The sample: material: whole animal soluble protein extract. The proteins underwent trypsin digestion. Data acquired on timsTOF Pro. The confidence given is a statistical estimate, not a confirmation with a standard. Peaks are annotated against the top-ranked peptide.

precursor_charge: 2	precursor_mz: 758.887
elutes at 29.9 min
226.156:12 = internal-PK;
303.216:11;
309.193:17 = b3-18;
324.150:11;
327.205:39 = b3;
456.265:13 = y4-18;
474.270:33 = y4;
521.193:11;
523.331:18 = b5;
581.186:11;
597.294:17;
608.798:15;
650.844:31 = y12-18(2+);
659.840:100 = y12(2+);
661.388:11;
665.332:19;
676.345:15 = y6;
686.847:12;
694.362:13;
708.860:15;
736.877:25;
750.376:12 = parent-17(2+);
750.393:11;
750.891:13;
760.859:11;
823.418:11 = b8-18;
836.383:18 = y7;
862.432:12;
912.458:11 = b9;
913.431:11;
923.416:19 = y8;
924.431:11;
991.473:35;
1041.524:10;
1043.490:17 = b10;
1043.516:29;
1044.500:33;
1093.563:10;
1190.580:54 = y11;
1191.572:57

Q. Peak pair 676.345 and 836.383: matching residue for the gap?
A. The gap equals 160.038 and corresponds to cysteine (C) with carbamidomethylation, which has a residue mass of 160.031.

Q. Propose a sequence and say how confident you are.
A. TPKPVASC[Carbamidomethyl]AMPVMK
Assignment confidence: firm, 99%
Could also be: none found

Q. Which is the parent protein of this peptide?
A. NADH-ubiquinone oxidoreductase 75 kDa subunit, mitochondrial (EDS130_LOCUS7667, A0A813WPX7, Adineta ricciae), residues 93 to 106 (other genes whose proteins hold it: 5).

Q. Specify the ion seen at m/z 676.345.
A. The peak at m/z 676.345 is y6: the last 6 residues (AMPVMK), charge 1+.